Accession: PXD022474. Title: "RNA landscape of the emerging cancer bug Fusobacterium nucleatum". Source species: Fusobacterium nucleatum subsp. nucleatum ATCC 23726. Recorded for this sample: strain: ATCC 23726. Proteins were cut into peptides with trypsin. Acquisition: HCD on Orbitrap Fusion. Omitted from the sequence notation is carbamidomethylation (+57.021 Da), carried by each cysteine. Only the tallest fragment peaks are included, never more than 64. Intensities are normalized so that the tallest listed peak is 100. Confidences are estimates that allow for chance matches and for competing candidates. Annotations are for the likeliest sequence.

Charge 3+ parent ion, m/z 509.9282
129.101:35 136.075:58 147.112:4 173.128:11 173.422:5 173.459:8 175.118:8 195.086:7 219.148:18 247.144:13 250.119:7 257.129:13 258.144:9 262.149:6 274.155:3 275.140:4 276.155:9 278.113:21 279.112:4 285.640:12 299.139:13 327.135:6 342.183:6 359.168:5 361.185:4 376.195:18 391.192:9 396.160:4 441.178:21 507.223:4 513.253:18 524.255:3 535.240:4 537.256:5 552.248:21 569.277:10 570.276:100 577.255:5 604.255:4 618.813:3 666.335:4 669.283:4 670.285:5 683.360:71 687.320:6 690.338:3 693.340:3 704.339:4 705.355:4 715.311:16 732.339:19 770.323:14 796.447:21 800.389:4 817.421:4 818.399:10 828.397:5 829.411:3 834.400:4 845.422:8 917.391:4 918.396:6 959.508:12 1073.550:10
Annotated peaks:
mz,ion
175.118,y(1)
262.149,y(2)
376.195,y(3)
513.253,y(4)
257.129,y(4)^2+
570.276,y(5)
285.640,y(5)^2+
683.360,y(6)
342.183,y(6)^2+
796.447,y(7)
959.508,y(8)
1073.550,y(9)
618.813,y(10)^2+
569.277,b(4)
732.339,b(5)
845.422,b(6)
359.168,y(3)-NH3
666.335,y(6)-NH3
274.155,b(2)-H2O
275.140,b(2)-NH3
552.248,b(4)-NH3
715.311,b(5)-NH3
828.397,b(6)-NH3
704.339,a(5)
817.421,a(6)
195.086,int GH
250.119,int YN-CO
278.113,int YN
299.139,int YY-CO
327.135,int YY
441.178,int YYN
136.075,immonium Y
Likeliest peptide: KYYNYLIGHNSR [secure, 99%]
Mods: none | Mass error: -0.2 ppm | Intensity explained: 70% | Bond coverage: 10 of 11 | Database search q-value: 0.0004 | Species: Fusobacterium nucleatum | Observed mass: 1526.763 Da | Order not fixed by the main ion series: K1-Y2